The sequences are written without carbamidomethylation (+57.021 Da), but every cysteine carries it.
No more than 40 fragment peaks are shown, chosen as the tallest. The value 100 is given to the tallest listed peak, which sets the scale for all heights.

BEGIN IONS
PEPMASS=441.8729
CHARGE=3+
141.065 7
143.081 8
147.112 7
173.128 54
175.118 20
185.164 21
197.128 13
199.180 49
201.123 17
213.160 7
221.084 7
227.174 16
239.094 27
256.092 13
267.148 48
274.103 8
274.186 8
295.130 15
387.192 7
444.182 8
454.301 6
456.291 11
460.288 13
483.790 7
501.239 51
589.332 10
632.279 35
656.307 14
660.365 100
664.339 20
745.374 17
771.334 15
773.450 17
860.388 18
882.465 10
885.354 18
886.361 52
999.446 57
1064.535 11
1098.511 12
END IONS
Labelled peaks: {"175.12": "y(1)", "256.09": "b(3)-H2O", "274.10": "b(3)", "387.19": "b(4)"}
First choice: ADSLDSSGLSSER, possible; or DSVSKDIDSSDR, unlikely
Observed mass: 1322.597 Da

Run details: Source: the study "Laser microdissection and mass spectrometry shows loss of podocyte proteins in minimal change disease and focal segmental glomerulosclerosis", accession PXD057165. Organism of origin: Homo sapiens. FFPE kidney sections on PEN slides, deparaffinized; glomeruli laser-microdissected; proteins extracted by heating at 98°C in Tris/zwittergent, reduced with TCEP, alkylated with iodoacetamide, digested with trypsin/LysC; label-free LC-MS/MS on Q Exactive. Recorded for this sample: material: kidney glomeruli (laser-microdissected, FFPE biopsy); clinical group: membranous nephropathy. The proteins were cleaved with trypsin. Measurements were performed with Q Exactive as the instrument.